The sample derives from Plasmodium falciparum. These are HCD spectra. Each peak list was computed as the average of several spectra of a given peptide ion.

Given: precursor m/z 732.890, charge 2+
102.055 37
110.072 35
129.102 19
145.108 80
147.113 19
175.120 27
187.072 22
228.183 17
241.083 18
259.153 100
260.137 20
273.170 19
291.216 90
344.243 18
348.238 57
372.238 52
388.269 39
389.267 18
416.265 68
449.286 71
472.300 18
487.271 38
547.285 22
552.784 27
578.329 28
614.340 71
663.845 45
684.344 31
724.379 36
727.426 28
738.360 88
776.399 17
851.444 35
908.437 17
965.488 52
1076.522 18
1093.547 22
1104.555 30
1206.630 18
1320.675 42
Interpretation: (itraq4)-NLQNIC(cam)ETGK(itraq4)
Probability correct: 99%
Not ruled out: none found
Molecular formula: C55[13C]6H105N17[15N]2O20S
Matched intensity: 61%
Backbone bonds with an ion: 9 of 9
Protein: Serine-repeat antigen protein 5 (SERA5, Q9TY95)
Position in protein: 251-260
Order taken from the database: none
Annotation:
102.055 37 Imm-E
110.072 35 unknown
129.102 19 unknown
145.108 80 cleaved tag
147.113 19 unknown
175.120 27 unknown
187.072 22 unknown
228.183 17 unknown
241.083 18 unknown
259.153 100 b1
260.137 20 unknown
273.170 19 unknown
291.216 90 y1
344.243 18 a2
348.238 57 y2
372.238 52 b2
388.269 39 unknown
389.267 18 unknown
416.265 68 unknown
449.286 71 y3
472.300 18 a3
487.271 38 unknown
547.285 22 unknown
552.784 27 unknown
578.329 28 y4
614.340 71 b4
663.845 45 unknown
684.344 31 unknown
724.379 36 precursor-NH3²⁺
727.426 28 b5
738.360 88 y5
776.399 17 unknown
851.444 35 y6
908.437 17 unknown
965.488 52 y7
1076.522 18 y8-NH3
1093.547 22 y8
1104.555 30 unknown
1206.630 18 y9
1320.675 42 unknown